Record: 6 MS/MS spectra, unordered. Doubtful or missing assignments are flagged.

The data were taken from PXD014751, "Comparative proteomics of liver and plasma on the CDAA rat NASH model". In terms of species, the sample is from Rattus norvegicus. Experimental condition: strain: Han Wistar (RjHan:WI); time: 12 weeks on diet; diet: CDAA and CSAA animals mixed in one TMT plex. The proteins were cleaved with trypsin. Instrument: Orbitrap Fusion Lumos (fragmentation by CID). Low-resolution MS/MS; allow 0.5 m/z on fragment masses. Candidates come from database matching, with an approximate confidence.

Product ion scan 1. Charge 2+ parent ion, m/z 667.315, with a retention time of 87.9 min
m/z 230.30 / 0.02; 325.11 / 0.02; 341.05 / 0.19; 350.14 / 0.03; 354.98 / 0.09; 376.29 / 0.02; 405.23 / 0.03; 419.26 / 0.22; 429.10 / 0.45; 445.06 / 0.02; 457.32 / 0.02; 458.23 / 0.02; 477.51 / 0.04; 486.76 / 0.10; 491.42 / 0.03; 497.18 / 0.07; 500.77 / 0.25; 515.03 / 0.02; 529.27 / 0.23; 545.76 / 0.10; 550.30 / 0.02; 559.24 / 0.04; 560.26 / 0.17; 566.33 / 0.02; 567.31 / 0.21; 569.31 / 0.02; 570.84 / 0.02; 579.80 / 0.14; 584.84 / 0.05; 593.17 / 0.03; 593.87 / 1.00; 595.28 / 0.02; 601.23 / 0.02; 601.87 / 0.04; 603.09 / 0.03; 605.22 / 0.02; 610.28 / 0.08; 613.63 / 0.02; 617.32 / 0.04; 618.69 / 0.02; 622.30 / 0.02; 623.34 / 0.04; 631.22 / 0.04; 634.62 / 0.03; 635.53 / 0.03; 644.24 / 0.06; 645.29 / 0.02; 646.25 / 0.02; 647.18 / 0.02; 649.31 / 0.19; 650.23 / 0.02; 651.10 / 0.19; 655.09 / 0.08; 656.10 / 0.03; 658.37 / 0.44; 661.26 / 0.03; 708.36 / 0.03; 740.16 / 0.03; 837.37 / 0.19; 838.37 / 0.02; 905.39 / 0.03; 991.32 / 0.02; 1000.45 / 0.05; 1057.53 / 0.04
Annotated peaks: y4 = 497.18 | y7 = 740.16 | y10 = 991.32 | b3 = 457.32 | b5 = 651.10 | b6 = 708.36 | b6++ = 354.98 | b7 = 837.37 | b7++ = 419.26 | b8 = 1000.45 | b8++ = 500.77 | b9 = 1057.53 | b9++ = 529.27 | b10++ = 593.87 | a3 = 429.10 | a4 = 566.33 | a5 = 623.34 | parent-H2O++ = 658.37 | b7 M+1 = 838.37
Peptide matches: {"[+229.1629]-IGGHGGEYGEE": "95%"}

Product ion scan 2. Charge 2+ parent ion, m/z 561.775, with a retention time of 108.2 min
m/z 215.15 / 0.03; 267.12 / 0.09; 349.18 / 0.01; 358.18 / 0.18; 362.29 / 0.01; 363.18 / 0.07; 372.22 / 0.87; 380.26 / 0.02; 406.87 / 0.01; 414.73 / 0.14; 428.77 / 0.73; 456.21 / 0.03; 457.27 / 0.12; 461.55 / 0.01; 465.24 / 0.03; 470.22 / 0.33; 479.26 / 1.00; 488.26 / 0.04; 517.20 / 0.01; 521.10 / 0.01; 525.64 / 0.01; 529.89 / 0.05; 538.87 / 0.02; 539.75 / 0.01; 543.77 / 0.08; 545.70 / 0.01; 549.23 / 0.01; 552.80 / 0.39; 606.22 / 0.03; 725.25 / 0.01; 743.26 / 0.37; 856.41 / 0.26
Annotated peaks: y2 = 267.12 | b3 = 606.22 | b4 = 743.26 | b4++ = 372.22 | b5 = 856.41 | b5++ = 428.77 | b6++ = 479.26 | b4-H2O = 725.25 | parent-H2O++ = 552.80
Peptide matches: {"[+229.1629]-EC[+57.0215]SHITF": "95%"}

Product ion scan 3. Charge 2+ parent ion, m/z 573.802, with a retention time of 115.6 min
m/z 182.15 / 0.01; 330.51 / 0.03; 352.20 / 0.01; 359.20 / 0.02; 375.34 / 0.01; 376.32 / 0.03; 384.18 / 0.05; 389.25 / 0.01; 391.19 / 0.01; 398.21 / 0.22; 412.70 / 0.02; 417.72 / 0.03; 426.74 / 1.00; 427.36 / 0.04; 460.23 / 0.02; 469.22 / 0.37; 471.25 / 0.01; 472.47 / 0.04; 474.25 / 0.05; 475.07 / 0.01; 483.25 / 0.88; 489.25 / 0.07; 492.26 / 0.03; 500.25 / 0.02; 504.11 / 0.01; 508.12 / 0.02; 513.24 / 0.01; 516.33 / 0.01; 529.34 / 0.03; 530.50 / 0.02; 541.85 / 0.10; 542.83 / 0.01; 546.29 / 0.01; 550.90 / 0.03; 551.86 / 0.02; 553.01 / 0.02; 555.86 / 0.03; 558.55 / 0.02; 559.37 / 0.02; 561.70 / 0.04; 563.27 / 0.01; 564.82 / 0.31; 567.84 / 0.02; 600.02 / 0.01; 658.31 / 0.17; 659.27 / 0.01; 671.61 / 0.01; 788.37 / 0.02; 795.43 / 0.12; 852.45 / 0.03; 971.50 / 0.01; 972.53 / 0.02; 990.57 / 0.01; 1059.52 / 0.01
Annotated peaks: y3 = 352.20 | y4 = 489.25 | b2 = 472.47 | b3 = 529.34 | b4 = 658.31 | b5 = 795.43 | b5++ = 398.21 | b6 = 852.45 | b6++ = 426.74 | b7++ = 483.25 | parent-H2O++ = 564.82 | b4 M+1 = 659.27
Peptide matches: {"[+229.1629]-ELGEHGLY": "99%"}

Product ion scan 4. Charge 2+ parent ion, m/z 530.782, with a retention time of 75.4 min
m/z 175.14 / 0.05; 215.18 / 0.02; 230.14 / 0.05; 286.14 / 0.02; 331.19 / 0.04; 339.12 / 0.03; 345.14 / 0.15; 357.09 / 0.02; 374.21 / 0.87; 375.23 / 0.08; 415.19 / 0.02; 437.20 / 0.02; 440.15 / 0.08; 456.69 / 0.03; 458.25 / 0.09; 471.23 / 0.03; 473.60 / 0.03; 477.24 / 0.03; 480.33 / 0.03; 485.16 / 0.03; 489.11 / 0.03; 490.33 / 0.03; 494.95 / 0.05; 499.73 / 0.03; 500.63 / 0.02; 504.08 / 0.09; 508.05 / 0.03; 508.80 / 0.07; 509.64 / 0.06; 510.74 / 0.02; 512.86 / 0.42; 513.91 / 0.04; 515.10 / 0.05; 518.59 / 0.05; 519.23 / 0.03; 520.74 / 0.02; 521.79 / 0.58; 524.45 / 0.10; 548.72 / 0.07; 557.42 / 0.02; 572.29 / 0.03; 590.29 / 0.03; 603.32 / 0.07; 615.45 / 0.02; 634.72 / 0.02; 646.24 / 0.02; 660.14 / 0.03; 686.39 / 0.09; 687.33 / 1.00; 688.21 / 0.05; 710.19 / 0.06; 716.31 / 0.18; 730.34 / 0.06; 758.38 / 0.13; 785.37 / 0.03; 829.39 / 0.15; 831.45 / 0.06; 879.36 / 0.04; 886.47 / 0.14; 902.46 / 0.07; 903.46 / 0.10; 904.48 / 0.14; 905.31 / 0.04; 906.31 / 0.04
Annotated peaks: y1 = 175.14 | y4 = 374.21 | y7 = 603.32 | y8 = 716.31 | b1 = 345.14 | b2 = 458.25 | b4 = 572.29 | b5 = 687.33 | b6 = 758.38 | b7 = 829.39 | b8 = 886.47 | y2-NH3 = 215.18 | y3-NH3 = 286.14 | y5-H2O = 471.23 | b2-H2O = 440.15 | a6 = 730.34 | parent-H2O++ = 521.79 | y4 M+1 = 375.23 | b5 M+1 = 688.21
Peptide matches: {"[+229.1629]-DLGGDAAGR": "99%"}

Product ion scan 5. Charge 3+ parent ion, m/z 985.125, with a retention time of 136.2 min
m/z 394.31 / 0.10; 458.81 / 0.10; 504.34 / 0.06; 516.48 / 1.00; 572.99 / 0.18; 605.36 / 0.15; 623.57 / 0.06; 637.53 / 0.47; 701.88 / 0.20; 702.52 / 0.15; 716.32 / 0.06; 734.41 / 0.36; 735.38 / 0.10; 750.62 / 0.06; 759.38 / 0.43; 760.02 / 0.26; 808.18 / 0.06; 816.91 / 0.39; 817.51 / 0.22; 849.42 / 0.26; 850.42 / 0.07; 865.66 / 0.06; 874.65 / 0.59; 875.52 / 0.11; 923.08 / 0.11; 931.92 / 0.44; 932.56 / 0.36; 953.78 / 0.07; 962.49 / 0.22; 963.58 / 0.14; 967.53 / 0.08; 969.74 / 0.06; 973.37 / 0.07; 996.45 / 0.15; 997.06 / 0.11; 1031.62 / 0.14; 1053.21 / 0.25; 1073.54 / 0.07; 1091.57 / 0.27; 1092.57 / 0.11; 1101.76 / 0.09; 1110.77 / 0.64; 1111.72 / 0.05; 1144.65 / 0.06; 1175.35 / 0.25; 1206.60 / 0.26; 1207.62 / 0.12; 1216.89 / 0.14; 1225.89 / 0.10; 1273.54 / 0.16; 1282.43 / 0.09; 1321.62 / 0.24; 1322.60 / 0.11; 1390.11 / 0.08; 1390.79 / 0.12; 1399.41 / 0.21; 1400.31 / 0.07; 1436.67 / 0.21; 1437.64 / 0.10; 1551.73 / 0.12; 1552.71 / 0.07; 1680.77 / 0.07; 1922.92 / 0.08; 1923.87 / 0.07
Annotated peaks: y4 = 504.34 | y5 = 605.36 | y6 = 734.41 | y7 = 849.42 | y8 = 962.49 | y9 = 1091.57 | y10 = 1206.60 | y11 = 1321.62 | y12 = 1436.67 | y13 = 1551.73 | y14 = 1680.77 | y16 = 1922.92 | b3++ = 394.31 | b4++ = 458.81 | b5 = 1031.62 | b5++ = 516.48 | b6 = 1144.65 | b6++ = 572.99 | b7++ = 637.53 | b8++ = 701.88 | b9++ = 759.38 | b10++ = 816.91 | b11++ = 874.65 | b12++ = 931.92 | b13++ = 996.45 | b14++ = 1053.21 | b15++ = 1110.77 | b17++ = 1225.89 | b18++ = 1282.43 | b20++ = 1390.11 | y6-H2O = 716.32 | y9-H2O = 1073.54 | b10-H2O++ = 808.18 | b11-H2O++ = 865.66 | b12-H2O++ = 923.08 | b15-H2O++ = 1101.76 | y6 M+1 = 735.38 | y7 M+1 = 850.42 | y8 M+1 = 963.58 | y9 M+1 = 1092.57 | y10 M+1 = 1207.62 | y11 M+1 = 1322.60 | y12 M+1 = 1437.64 | y13 M+1 = 1552.71 | y16 M+1 = 1923.87
Peptide matches: {"[+229.1629]-K[+229.1629]AEEDLEEDDDDELDETLSER": "99%"}

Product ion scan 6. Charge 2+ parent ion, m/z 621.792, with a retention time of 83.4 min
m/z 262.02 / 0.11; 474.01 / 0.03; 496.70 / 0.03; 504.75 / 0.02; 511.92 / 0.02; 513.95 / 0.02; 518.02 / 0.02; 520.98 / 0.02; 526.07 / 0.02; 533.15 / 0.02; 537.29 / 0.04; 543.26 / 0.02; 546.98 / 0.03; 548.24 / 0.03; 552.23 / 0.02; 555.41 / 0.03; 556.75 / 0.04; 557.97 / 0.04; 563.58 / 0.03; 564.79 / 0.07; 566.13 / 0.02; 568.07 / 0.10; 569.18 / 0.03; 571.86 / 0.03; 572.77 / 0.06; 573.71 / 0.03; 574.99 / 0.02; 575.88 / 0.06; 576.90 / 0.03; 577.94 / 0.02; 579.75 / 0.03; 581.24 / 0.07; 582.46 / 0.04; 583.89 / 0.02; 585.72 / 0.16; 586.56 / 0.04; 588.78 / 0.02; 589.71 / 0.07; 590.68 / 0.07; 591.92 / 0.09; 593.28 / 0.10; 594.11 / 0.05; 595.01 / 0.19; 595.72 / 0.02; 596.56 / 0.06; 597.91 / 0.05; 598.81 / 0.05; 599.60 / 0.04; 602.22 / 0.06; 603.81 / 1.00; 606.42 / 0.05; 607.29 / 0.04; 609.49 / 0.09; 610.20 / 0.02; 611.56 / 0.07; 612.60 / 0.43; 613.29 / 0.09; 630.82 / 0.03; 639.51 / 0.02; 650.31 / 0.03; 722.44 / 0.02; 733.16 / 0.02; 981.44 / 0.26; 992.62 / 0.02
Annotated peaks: no assignments
Peptide matches: none found